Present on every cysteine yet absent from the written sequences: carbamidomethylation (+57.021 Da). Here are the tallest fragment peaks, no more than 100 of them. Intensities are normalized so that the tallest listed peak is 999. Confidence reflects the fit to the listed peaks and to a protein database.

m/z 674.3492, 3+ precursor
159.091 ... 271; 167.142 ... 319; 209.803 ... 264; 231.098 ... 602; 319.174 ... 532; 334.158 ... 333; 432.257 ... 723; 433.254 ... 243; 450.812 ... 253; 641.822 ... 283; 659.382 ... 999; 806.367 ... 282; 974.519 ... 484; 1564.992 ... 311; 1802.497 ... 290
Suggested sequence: TEFWLELQDTVNILSGR
Assignment confidence: 0.90
PTMs: none
Chemical formula: C91H141N23O29
Intensity explained: 63%
Backbone bonds with an ion: 6 of 16
Protein: ATP-dependent 6-phosphofructokinase (ASPBRDRAFT_58280, A0A1L9U9F6)
Position in protein: 753-769
Precursor neutral mass: 2020.026 Da
Labelled peaks:
y6 659.38
y4 432.26
b2 231.10
y3 319.17
y9 974.52
b6 806.37
Imm-W 159.09

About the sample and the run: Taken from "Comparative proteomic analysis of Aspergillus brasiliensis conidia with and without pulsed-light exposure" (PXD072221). Organism: Aspergillus brasiliensis CBS 101740. Sample details: strain: CBS 101740; material: conidia; treatment: untreated control; dose: 0 J/cm2. Digested with trypsin. The mass spectrometer used for acquisition was Q Exactive HF.